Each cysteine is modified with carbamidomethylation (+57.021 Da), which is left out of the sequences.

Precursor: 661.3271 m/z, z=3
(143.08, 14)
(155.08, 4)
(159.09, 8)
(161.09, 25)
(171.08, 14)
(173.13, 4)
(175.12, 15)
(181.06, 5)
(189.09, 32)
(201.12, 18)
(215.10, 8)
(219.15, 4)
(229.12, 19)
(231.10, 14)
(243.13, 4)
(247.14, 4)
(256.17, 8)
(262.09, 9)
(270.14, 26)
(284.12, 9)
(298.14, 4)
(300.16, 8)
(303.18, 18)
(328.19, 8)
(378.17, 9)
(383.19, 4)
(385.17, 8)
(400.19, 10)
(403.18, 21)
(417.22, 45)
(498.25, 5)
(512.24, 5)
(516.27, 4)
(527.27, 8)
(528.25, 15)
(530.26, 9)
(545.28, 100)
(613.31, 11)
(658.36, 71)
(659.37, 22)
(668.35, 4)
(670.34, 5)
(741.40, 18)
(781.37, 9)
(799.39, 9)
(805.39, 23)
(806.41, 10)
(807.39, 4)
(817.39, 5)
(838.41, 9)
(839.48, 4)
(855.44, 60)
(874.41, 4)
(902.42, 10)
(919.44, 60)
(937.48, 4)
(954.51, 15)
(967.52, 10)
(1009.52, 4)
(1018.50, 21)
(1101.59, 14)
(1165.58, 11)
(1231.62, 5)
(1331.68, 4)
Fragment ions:
161.09,a2
171.08,b2-H2O
173.13,internal TV-CO
175.12,y1
189.09,b2
201.12,internal TV
215.10,internal VD
219.15,internal FV-CO
229.12,internal DL
231.10,internal TE
247.14,internal FV
262.09,internal NM[+15.9949]
270.14,b3-H2O
300.16,internal DLA
303.18,y2
328.19,internal VDL
378.17,internal TEF
385.17,b4-H2O
400.19,y3-NH3
403.18,b4
417.22,y3
498.25,b5-H2O
516.27,b5
527.27,y4-H2O
528.25,y4-NH3
545.28,y4
658.36,y5
670.34,b7-H2O
741.40,y6-CH4SO
799.39,b8-H2O
805.39,y6
817.39,b8
855.44,y7-CH4SO
902.42,y7-NH3
919.44,y7
954.51,y8-CH4SO
1018.50,y8
1165.58,y9
Top candidate: STVDLATEFVNM[+15.9949]IQNQR
Chance of being right: 0.99
Modifications: oxidation on M12 | Theoretical neutral mass: 1980.9575 Da | Matched intensity: 80% | Bond coverage: 12 of 16 | Precursor neutral mass: 1980.959 Da

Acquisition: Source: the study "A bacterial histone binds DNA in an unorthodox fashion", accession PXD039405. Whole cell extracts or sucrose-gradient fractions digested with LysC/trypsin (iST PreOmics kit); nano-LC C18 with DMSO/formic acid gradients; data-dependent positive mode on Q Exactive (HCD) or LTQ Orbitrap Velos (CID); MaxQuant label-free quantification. Sample details: organism: Bdellovibrio bacteriovorus; material: cells; extract: whole cell extract; method: Q Exactive, HCD, 120 min gradient. The protein sample was treated with trypsin for digestion. Fragment ions were generated by HCD.